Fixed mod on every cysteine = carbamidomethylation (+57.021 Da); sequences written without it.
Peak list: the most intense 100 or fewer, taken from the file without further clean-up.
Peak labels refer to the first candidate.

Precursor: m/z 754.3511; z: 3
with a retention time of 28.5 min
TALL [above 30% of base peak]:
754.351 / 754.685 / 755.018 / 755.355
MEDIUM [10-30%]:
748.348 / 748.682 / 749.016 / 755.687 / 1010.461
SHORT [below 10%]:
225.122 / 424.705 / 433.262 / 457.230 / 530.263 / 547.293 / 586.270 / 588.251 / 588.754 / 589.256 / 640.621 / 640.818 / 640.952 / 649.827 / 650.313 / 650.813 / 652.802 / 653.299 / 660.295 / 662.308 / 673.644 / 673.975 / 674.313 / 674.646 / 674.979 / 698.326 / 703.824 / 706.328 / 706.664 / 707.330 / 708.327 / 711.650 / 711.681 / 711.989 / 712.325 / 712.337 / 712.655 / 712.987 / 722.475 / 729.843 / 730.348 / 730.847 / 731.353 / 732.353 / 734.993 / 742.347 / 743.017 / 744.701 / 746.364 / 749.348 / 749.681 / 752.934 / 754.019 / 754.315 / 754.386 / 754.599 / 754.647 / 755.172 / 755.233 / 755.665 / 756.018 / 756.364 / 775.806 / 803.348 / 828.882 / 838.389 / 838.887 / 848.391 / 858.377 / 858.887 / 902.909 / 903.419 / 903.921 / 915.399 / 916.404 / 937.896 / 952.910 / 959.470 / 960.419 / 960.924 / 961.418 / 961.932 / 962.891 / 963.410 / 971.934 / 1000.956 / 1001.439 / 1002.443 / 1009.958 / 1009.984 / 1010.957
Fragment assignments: 225.12 -> b2-18, 424.71 -> y6^2+, 457.23 -> b4, 530.26 -> y4-17, 547.29 -> y4, 586.27 -> b5, 588.25 -> y9^2+, 588.75 -> y9^2+ isotope, 589.26 -> y9^2+ 2nd isotope, 640.62 -> y15^3+, 640.82 -> b11-18^2+, 640.95 -> y15^3+ isotope, 649.83 -> b11^2+, 662.31 -> y5, 673.64 -> y16^3+, 673.98 -> y16^3+ isotope, 674.31 -> y16^3+ 2nd isotope, 674.65 -> y16^3+ 3rd isotope, 698.33 -> b12-18^2+, 707.33 -> b12^2+, 730.35 -> y11^2+, 730.85 -> y11^2+ isotope, 748.35 -> prec-18^3+, 748.68 -> prec-18^3+ isotope, 749.02 -> prec-18^3+ 2nd isotope, 749.35 -> prec-18^3+ 3rd isotope, 754.35 -> prec^3+, 838.39 -> y13^2+, 838.89 -> y13^2+ isotope, 848.39 -> y6, 902.91 -> y14^2+, 915.40 -> b15^2+, 960.42 -> y15^2+, 960.92 -> y15^2+ isotope, 961.42 -> y15^2+ 2nd isotope, 963.41 -> y7, 1000.96 -> y16-18^2+, 1001.44 -> y16-17^2+, 1009.96 -> y16^2+, 1010.46 -> y16^2+ isotope, 1010.96 -> y16^2+ 2nd isotope
Sequence: EIVDETDRKPDDWDDREK
How sure: 99%
PTMs: none
Bonds covered: 11 of 17
Residues the ladder does not order: E1-I2, T6-D7, R8-K9, P10-D11, R16-K18

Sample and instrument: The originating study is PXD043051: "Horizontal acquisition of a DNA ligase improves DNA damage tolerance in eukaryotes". The origin of the sample is Adineta vaga. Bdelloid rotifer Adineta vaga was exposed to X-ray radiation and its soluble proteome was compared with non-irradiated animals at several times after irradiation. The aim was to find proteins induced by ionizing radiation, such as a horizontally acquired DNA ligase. The peptides come from proteins digested with trypsin. Spectrometer: timsTOF Pro.